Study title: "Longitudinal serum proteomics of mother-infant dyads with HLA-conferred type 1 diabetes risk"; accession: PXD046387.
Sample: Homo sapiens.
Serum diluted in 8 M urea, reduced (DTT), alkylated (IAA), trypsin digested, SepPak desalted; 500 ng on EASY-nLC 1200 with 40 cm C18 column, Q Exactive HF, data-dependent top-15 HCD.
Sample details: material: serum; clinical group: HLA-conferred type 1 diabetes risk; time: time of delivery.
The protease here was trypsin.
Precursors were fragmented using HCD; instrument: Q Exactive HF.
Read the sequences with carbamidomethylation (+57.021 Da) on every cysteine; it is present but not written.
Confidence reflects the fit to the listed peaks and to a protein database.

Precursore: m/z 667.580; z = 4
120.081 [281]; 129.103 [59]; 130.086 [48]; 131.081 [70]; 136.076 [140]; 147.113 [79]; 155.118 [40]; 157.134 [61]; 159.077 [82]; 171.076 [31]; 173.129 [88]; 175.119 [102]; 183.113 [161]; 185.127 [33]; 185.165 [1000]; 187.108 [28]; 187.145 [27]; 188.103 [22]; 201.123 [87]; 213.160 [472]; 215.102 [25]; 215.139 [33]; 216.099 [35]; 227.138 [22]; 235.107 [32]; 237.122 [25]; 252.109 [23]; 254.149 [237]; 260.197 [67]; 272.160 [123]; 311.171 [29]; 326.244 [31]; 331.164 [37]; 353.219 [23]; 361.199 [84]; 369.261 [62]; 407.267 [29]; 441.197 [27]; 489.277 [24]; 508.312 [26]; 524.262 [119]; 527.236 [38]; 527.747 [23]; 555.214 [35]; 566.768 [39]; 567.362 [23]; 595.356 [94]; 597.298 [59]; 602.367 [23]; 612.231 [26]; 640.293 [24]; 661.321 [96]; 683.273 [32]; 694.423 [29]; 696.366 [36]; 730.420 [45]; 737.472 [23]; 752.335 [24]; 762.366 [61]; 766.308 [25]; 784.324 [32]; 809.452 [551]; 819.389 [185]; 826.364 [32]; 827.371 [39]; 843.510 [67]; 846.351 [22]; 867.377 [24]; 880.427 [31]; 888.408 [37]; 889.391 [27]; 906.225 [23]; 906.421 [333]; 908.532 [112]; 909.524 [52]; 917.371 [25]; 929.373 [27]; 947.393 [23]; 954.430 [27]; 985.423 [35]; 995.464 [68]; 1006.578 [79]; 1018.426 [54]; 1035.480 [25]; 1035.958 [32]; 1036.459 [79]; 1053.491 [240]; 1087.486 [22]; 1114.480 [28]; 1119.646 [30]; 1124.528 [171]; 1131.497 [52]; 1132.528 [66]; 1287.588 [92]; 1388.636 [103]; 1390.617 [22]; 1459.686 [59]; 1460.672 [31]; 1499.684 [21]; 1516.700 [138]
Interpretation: LVLSALTSDNHGATYAFSGTHYWR
Match confidence: secure, 99%
PTMs: none; Molecular formula: C121H175N33O36; Explained intensity: 64%; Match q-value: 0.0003; Protein's organism: Homo sapiens; Observed mass: 2666.291 Da; Cleavage: one end was not made by the enzyme; Residues whose order the peaks leave open: L1-V2, S4-L6, T7-H11
Interpreted peaks: 120.081 is F immonium, 131.081 is internal-SA-CO, 136.076 is Y immonium, 157.134 is internal-AL-CO, 159.077 is internal-SA, 173.129 is internal-LS-CO, 175.119 is y1, 183.113 is internal-LS-H2O, 185.127 is internal-AL, 185.165 is a2, 187.145 is internal-LT-CO, 201.123 is internal-LS, 213.160 is b2, 215.139 is internal-LT, 235.107 is internal-YA, 252.109 is internal-NH, 254.149 is internal-LSA-H2O, 272.160 is internal-LSA, 326.244 is b3, 331.164 is y4++, 361.199 is y2, 524.262 is y3, 661.321 is y4, 762.366 is y5, 819.389 is y6, 888.408 is y7-H2O, 889.391 is y7-NH3, 906.421 is y7, 1035.480 is y8-H2O, 1035.958 is y18++, 1036.459 is y8-NH3, 1053.491 is y8, 1124.528 is y9, 1287.588 is y10, 1388.636 is y11, 1459.686 is y12, 1499.684 is y13-NH3, 1516.700 is y13